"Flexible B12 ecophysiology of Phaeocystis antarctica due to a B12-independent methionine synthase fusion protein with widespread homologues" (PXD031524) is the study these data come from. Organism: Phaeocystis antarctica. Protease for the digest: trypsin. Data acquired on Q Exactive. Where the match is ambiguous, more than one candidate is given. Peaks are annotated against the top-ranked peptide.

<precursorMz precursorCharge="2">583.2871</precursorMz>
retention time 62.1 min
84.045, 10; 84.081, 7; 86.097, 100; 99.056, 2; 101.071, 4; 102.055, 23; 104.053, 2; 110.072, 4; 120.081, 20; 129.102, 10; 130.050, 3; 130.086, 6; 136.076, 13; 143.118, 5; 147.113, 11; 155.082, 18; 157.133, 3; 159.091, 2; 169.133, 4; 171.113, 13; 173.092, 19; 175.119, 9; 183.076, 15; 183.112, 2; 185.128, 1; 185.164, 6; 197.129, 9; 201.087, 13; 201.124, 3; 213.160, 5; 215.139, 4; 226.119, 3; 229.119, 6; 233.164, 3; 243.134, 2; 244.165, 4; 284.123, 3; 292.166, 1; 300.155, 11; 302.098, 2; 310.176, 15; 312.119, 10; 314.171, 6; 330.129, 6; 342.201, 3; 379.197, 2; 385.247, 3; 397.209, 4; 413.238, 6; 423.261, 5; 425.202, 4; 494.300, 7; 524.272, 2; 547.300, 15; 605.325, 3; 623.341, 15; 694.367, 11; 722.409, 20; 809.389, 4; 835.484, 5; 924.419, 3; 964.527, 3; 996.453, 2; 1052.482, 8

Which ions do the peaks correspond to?
y1 +R 175.119
y4 +PQF 547.300
y5 +F 694.367
y6 +D 809.389
y7 +D 924.419
y9 +GA 1052.482
b2 +IG 171.113
a2 143.118
internal-ADD 302.098
Q-NH3 immonium 84.045
L/I immonium 86.097
Q immonium 101.071
F immonium 120.081

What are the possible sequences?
{"IGADDFPQFR": "almost certain"}
Probably mixed in: EAEIVEALYK (2+), giving y1 147.113, b2 201.087, y2 310.176, b3 330.129, y3 423.261, y4 494.300, y5 623.341, y6 722.409